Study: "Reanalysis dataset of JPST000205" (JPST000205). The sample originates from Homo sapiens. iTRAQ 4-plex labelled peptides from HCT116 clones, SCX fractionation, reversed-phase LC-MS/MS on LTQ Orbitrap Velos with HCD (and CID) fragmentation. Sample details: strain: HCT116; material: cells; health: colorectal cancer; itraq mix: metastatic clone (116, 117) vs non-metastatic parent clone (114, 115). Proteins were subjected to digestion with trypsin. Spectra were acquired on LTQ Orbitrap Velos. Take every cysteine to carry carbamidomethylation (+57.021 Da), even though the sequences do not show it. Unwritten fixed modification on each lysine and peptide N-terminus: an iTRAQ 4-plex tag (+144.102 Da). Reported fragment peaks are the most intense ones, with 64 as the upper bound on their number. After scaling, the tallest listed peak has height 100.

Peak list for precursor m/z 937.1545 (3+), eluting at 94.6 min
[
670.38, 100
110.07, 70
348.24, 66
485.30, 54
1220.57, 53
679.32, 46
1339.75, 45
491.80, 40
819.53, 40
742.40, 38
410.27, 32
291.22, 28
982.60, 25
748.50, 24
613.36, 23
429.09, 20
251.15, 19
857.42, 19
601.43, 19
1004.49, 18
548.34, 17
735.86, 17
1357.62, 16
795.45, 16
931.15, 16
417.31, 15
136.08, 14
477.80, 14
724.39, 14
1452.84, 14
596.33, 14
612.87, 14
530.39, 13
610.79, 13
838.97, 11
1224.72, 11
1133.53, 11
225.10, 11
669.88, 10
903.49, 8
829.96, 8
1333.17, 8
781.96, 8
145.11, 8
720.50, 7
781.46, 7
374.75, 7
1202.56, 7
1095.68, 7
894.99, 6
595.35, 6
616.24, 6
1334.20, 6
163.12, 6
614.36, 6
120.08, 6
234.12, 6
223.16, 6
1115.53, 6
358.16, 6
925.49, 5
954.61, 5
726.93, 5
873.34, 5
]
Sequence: KLAFAYLEDLHSEFDEQHGK
P(correct): 0.99
PTMs: only the fixed ones; Molecular formula: C120[13C]9H193N30[15N]3O37; Intensity explained: 90%; Backbone bonds with an ion: 19 of 19; Protein match: Vesicle-trafficking protein SEC22b (SEC22B, O75396); Protein positions: 82-101; Organism: Homo sapiens; Observed mass: 2808.442 Da; Order taken from the database: none
Fragment assignments:
291.22	y(1)
348.24	y(2)
485.30	y(3)
613.36	y(4)
742.40	y(5)
857.42	y(6)
1004.49	y(7)
1133.53	y(8)
1220.57	y(9)
610.79	y(9)^2
1357.62	y(10)
679.32	y(10)^2
735.86	y(11)^2
417.31	b(1)
530.39	b(2)
601.43	b(3)
748.50	b(4)
374.75	b(4)^2
819.53	b(5)
410.27	b(5)^2
982.60	b(6)
491.80	b(6)^2
1095.68	b(7)
548.34	b(7)^2
1224.72	b(8)
612.87	b(8)^2
1339.75	b(9)
670.38	b(9)^2
1452.84	b(10)
726.93	b(10)^2
795.45	b(11)^2
838.97	b(12)^2
903.49	b(13)^2
595.35	y(4)-H2O
596.33	y(4)-NH3
724.39	y(5)-H2O
1115.53	y(8)-H2O
1202.56	y(9)-H2O
829.96	b(12)-H2O^2
720.50	a(4)
931.15	precursor-H2O^3
223.16	internal-LH-CO
225.10	internal-HS
251.15	internal-LH
358.16	internal-LED
110.07	immonium H
120.08	immonium F
136.08	immonium Y
145.11	tag ion